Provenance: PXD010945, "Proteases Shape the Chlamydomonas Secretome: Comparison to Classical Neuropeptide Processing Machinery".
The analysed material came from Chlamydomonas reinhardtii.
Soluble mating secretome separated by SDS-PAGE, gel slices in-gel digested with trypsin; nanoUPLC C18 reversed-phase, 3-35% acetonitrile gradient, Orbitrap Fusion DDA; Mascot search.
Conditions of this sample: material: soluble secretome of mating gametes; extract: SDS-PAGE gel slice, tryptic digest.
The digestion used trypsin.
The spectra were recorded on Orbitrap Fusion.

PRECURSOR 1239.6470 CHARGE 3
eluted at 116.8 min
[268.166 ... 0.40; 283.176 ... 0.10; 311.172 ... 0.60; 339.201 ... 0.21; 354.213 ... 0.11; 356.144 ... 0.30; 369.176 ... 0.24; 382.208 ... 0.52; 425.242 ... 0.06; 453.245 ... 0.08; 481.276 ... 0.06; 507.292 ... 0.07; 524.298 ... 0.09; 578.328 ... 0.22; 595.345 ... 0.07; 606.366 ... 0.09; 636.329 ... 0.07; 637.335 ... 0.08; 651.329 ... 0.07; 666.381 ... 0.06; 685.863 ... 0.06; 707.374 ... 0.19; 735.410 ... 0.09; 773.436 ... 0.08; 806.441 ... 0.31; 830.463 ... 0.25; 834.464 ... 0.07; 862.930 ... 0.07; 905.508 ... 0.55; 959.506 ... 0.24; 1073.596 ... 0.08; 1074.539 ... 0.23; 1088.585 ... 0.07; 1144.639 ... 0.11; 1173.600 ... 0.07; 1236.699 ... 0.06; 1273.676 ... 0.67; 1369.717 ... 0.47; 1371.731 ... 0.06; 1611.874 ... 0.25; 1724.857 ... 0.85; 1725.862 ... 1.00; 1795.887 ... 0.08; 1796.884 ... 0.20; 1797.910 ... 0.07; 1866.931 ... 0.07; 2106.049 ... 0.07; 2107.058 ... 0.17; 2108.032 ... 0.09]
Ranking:
  APAAAPVVEVPAAEPVAAPAAAAPEEPVVDEGPSLESLK [90%]
Elemental formula: C166H266N40O56; Theoretical neutral mass: 3715.9196 Da; Error: -0.1 ppm; Explained intensity: 84%; Cleavages seen: 18 of 38; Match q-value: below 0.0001; Source protein: EF-hand domain-containing protein (CHLRE_03g197500v5, A0A2K3DYQ5); Protein positions: 35-73; Species: Chlamydomonas reinhardtii; Measured neutral mass: 3715.919 Da; Residues the ladder does not order: A1-A4, P6-V7, V8-E9, P11-A12, P15-A18, P19-A21, P24-E26, P27-V28, P33-K39
Explained peaks: 773.436 is y7, 830.463 is y8 +G, 959.506 is y9 +E, 1074.539 is y10 +D, 1173.600 is y11 +V, 1369.717 is y13 +PV, 1724.857 is y16 +PEE, 862.930 is y16++, 1795.887 is y17 +A, 1866.931 is y18 +A, 2106.049 is y21 +PAA, 311.172 is b4, 382.208 is b5 +A, 578.328 is b7 +PV, 806.441 is b9 +VE, 905.508 is b10 +V, 1073.596 is b12 +PA, 1144.639 is b13 +A, 1273.676 is b14 +E, 1611.874 is b18, 283.176 is a4, 354.213 is a5, 268.166 is APV internal, 339.201 is AAPV internal, 356.144 is PEE internal, 369.176 is PAAE internal, 425.242 is PVVE internal, 507.292 is PAAAPV internal, 1725.862 is y16 isotope, 2107.058 is y21 isotope